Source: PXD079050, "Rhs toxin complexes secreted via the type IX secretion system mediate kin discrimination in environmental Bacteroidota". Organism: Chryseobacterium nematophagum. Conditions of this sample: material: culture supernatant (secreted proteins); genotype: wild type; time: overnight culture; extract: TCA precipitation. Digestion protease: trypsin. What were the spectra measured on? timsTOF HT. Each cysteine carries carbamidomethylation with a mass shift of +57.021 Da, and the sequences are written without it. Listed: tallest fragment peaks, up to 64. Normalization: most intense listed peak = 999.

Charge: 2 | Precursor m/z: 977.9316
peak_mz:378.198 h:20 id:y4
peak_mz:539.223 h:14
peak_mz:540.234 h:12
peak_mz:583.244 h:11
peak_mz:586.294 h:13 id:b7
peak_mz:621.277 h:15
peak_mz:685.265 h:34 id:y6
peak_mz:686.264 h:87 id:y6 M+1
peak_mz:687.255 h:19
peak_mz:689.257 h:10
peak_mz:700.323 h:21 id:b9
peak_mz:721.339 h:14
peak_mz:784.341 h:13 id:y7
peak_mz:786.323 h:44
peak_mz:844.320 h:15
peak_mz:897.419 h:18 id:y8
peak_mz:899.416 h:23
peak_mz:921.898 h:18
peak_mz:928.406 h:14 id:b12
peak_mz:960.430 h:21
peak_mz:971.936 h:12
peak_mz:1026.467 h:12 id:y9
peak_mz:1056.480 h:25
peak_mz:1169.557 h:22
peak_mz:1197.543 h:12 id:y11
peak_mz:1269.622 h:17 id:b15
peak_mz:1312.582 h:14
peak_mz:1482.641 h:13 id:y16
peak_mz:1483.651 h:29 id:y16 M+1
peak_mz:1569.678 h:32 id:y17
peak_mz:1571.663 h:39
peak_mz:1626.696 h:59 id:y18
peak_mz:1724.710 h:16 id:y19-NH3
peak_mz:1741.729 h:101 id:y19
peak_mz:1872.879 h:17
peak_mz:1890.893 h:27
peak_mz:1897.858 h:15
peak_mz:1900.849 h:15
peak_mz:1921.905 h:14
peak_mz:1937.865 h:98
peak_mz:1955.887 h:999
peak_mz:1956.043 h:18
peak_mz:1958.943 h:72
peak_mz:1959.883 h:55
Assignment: IVDGSGGGGGGNQ[+0.9840]LVM[+15.9949]CGSSK isolated at M+1
Estimated confidence: 85%
Could also be: IVDGSGGGGGGN[+0.9840]QLVM[+15.9949]CGSSK isolated at M+1 (5%)
Modifications: deamidation on Q13 and oxidation on M16
Molecular formula: C76H128N24O32S2
Monoisotopic mass: 1952.8568 Da
Explained intensity: 24%
Bond coverage: 12 of 20
Protein: Fibrobacter succinogenes major paralogous domain-containing protein (D1632_03365, A0A3M7LE72)